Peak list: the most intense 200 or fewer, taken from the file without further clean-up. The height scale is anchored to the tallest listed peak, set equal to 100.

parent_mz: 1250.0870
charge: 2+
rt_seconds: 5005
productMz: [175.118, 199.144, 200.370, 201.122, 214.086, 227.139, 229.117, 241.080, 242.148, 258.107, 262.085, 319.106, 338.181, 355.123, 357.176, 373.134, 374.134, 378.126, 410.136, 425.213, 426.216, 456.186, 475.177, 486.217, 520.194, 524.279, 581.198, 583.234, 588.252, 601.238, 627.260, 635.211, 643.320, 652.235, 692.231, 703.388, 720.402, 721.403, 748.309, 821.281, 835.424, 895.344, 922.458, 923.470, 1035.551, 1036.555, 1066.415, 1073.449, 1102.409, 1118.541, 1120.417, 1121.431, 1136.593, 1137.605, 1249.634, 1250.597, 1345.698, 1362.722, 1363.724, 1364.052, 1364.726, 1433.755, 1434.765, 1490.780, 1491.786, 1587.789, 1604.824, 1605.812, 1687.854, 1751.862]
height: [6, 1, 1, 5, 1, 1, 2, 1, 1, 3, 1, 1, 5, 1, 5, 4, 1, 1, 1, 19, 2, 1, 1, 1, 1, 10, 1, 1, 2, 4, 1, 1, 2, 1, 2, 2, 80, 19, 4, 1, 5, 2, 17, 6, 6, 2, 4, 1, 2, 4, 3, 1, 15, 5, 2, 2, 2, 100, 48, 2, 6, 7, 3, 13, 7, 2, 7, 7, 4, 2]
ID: DLQEDFM(+15.99)NGAP(+15.99)ITISDPVVSYR
Reliability: favoured
Observed mass: 2498.159 Da
Interpreted peaks:
1362.72 → y12
720.40 → y6
1363.72 → y12 isotope
425.21 → y3
721.40 → y6 isotope
922.46 → y8
1136.59 → y10
1490.78 → y14
524.28 → y4
1604.82 → y15
1433.76 → y13
1491.79 → y14 isotope
175.12 → y1
1364.73 → y12 2nd isotope
923.47 → y8 isotope
1035.55 → y9
338.18 → y2
201.12 → a2
357.18 → b3
835.42 → y7
1137.61 → y10 isotope
373.13 → QED internal
748.31 → b6
1066.42 → b9
1687.85 → y16-CH4SO
601.24 → b5
1434.77 → y13 isotope
1120.42 → b10-NH3
258.11 → QE internal
229.12 → b2
1587.79 → y15-NH3
895.34 → b7
1036.56 → y9 isotope
1751.86 → y16
426.22 → y3 isotope
1345.70 → y12-NH3
486.22 → b4
262.09 → M(+15.99)N internal
199.14 → VV internal
1073.45 → b10-CH4SO
410.14 → DFM(+15.99) internal
355.12 → QED-H2O internal
583.23 → b5-H2O
374.13 → QED internal isotope
319.11 → M(+15.99)NG internal
242.15 → LQ internal
227.14 → P(+15.99)I internal

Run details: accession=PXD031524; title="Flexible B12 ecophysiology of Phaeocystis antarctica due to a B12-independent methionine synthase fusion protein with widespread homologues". Taxonomy: Phaeocystis antarctica. Cleaved with trypsin. The mass spectrometer used for acquisition was Q Exactive.